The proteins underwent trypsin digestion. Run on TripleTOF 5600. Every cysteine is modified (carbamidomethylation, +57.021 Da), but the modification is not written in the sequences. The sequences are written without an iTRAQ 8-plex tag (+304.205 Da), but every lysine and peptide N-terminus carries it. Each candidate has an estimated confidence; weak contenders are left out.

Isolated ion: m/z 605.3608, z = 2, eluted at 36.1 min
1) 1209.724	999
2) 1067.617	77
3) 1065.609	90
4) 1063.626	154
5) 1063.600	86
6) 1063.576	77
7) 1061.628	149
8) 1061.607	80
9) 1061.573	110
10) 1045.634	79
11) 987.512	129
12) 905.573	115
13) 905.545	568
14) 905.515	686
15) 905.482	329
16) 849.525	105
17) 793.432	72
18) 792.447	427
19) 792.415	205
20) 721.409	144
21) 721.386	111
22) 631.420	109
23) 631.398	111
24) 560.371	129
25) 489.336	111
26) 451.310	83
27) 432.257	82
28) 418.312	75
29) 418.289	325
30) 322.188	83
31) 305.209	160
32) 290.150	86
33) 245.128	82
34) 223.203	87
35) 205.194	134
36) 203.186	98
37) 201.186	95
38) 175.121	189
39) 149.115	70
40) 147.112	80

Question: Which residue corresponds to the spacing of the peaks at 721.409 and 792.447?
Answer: The spacing of 71.038 matches alanine (A), whose residue mass is 71.037.

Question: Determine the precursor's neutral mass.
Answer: Subtract 1.00728 from the m/z and multiply the result by 2: 1208.707 Da.

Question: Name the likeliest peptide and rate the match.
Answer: {"LAAAFAVSR": 0.99}

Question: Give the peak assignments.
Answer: 175.121 y1, 245.128 y2-17, 290.150 AAF internal, 418.289 b1, 432.257 y4, 489.336 b2, 560.371 b3, 631.398 b4, 721.409 y7, 792.447 y8, 849.525 b6, 1209.724 precursor

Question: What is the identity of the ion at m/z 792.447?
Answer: Identity of m/z 792.447: y8 - the last 8 residues (AAAFAVSR), charge 1+.

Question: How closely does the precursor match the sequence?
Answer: Referenced to the computed m/z of 605.3665, the error is -9.4 ppm.